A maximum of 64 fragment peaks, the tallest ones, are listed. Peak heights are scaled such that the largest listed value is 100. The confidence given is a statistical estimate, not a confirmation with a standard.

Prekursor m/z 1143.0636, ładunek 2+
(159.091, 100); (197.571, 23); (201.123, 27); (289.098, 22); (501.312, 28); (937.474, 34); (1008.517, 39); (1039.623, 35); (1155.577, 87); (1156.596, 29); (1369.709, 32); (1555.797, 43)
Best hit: SLAWSADGQTLFAGYTDNVIR (prob. 90%)
Modifications: none; Calculated monoisotopic mass: 2284.1124 Da; From protein: Small ribosomal subunit protein RACK1 (ASC1, P38011); Position in protein: 291-311; Measured neutral mass: 2284.113 Da
Peak identities: 501.312 -> y4 | 937.474 -> y8 | 1008.517 -> y9 | 1155.577 -> y10 | 1369.709 -> y12 | 201.123 -> b2 | 159.091 -> imm W

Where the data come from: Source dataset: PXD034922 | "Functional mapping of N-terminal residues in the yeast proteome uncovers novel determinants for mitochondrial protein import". This one is from Saccharomyces cerevisiae. Conditions of this sample: strain: BY4741; material: cells; genotype: ARD1-protein A tagged; treatment: bait Ard1p (NatA); extract: IgG affinity purification of translating ribosomes (sel-TRAP). Enzyme: trypsin. Mass spectrometer: Q Exactive. Fragmentation method: HCD.